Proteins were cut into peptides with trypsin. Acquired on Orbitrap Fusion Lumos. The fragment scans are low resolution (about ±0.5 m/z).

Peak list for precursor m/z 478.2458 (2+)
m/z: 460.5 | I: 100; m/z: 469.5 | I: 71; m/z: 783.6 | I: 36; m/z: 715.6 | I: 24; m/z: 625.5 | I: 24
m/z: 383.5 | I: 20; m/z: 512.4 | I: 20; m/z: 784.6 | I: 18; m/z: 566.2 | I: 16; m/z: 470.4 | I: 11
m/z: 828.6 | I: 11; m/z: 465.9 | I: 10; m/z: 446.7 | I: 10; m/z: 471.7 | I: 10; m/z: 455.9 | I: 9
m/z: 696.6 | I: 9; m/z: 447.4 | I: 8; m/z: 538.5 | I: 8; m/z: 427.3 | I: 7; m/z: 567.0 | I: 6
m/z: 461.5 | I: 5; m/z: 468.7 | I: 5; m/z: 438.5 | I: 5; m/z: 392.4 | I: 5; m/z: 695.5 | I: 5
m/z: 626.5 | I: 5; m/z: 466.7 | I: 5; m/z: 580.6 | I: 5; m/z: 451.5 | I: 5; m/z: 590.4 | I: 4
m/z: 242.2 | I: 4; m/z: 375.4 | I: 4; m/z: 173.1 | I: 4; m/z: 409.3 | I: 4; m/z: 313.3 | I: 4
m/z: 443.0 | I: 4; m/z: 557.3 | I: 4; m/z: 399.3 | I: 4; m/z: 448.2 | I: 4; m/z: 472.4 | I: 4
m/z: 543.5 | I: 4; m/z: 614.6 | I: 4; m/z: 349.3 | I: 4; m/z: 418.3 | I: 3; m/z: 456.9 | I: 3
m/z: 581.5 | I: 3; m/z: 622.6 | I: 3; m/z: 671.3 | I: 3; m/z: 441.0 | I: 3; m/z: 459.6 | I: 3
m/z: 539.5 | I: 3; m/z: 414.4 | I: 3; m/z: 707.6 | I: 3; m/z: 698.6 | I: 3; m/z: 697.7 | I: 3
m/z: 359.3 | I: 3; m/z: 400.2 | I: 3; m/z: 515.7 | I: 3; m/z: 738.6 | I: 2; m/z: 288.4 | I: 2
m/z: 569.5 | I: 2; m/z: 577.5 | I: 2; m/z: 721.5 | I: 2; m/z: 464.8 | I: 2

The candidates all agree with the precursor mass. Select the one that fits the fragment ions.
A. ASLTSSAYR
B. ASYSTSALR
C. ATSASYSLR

Option: C; peptide: ATSASYSLR.

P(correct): 0.99
Fragment assignments: 288.4 (y2 +LR); 375.4 (y3 +S); 538.5 (y4 +Y); 625.5 (y5 +S); 696.6 (y6 +A); 783.6 (y7 +S); 173.1 (b2 +AT); 418.3 (b5 +SAS); 383.5 (y7-18(2+)); 242.2 (b3-18); 469.5 (p-18(2+)); 539.5 (y4 M+1); 626.5 (y5 M+1); 697.7 (y6 M+1); 784.6 (y7 M+1)